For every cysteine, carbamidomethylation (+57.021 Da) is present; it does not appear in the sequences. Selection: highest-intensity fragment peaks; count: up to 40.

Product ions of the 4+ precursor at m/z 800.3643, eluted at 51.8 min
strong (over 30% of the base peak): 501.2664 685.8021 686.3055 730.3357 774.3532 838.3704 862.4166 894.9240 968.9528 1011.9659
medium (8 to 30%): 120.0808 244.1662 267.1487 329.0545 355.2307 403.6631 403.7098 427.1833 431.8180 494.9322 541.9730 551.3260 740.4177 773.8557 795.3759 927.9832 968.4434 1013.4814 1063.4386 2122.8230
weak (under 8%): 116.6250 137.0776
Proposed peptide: SQEGESVTEDISFLESPNPENKDYEEPK picked at isotope +1 (strong, 90%)
Chemical formula: C136H205N33O56
Intensity explained: 52%
From protein: Protein sel-1 homolog 1 (SEL1L, Q9UBV2)
Location: 81-108
Identified fragments:
- y14^2, 838.3704
- y17^2, 1011.9659
- y15^2, 894.9240
- y13^2 iso1, 774.3532
- y16^2 iso1, 968.9528
- y12^2, 730.3357
- y16^2, 968.4434
- y13^2, 773.8557
- F immonium, 120.0808
- y2, 244.1662

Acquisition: Organism(s): Homo sapiens. Digestion enzyme: trypsin. Fragmentation = HCD.